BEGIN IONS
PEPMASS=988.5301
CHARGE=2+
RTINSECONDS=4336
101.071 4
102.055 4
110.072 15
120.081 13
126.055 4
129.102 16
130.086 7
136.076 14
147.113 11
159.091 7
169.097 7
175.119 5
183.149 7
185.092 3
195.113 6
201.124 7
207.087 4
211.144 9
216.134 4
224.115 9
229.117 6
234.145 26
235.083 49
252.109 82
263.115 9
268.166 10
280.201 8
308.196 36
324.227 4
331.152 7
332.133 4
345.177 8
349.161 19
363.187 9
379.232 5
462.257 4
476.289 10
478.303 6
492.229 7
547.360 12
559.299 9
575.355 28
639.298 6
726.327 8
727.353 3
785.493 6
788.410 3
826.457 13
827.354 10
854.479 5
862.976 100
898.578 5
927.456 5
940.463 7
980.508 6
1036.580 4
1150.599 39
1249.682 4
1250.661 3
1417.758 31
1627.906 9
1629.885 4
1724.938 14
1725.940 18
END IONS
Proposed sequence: NHPPLPAVPIITSFEESK [99%]
PTMs: none | Elemental formula: C91H142N22O27 | Calculated mass: 1975.0415 Da | Intensity explained: 83% | Cleavages seen: 12 of 17 | Precursor neutral mass: 1975.046 Da
Peak identities: 102.055 [immonium E], 110.072 [immonium H], 120.081 [immonium F], 129.102 [y1-H2O], 130.086 [y1-NH3], 147.113 [y1], 169.097 [int PA], 183.149 [int PL-CO], 195.113 [int PP], 211.144 [int PL], 216.134 [y2-H2O], 224.115 [a2], 234.145 [y2], 235.083 [b2-NH3], 252.109 [b2], 268.166 [int PAV], 308.196 [int PPL], 324.227 [int PII], 331.152 [b3-H2O], 332.133 [b3-NH3], 345.177 [y3-H2O], 349.161 [b3], 363.187 [y3], 379.232 [int PLPA], 462.257 [b9(2+)], 476.289 [int PPLPA], 478.303 [int PLPAV], 492.229 [y4], 559.299 [b5], 575.355 [int PPLPAV], 639.298 [y5], 726.327 [y6], 826.457 [b8], 862.976 [y16(2+)], 940.463 [y8], 1150.599 [y10], 1417.758 [y13], 1627.906 [y15], 1724.938 [y16], 1725.940 [y16 13C]

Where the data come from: Sample species: Drosophila melanogaster. The peptides come from proteins digested with trypsin. Which instrument and fragmentation? Q Exactive and HCD.